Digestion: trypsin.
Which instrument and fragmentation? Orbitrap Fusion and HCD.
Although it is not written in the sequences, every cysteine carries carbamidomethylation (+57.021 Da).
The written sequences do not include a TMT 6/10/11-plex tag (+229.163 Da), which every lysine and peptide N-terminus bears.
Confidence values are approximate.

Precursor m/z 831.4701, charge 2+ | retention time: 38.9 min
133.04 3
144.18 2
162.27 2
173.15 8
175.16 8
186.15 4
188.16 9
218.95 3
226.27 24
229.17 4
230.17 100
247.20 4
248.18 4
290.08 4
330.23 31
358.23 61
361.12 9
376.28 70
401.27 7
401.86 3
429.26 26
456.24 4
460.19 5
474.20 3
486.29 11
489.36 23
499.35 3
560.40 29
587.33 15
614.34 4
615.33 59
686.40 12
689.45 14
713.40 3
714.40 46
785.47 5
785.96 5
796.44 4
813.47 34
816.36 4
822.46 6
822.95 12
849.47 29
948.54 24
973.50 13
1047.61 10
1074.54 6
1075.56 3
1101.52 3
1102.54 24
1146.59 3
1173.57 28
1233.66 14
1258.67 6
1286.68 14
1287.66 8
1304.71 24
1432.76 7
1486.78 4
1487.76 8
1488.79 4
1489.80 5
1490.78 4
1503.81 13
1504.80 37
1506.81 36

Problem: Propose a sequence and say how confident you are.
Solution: QAGEVVCEAIK, probability 0.99

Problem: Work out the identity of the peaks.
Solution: {"whole tag": 230.17, "y1": 376.28, "b1": 358.23, "b4": 615.33, "b5": 714.40, "b6": 813.47, "a1": 330.23, "y3": 560.40, "y5": 849.47, "b9": 1173.57, "b2": 429.26, "b8": 1102.54, "y6": 948.54, "y10": 1304.71, "y2": 489.36, "a4": 587.33, "b10": 1286.68, "y4": 689.45, "y9": 1233.66, "b7": 973.50, "precursor-NH3^2": 822.95, "a5": 686.40, "b3": 486.29, "y7": 1047.61, "int(CEA)": 361.12, "y10-NH3": 1287.66, "a2": 401.27, "a8": 1074.54, "precursor-H2O^2": 822.46, "a6": 785.47, "int(VCEA)": 460.19, "int(CE)": 290.08, "b6-NH3": 796.44, "C(cam) immonium": 133.04, "int(CEAI)": 474.20}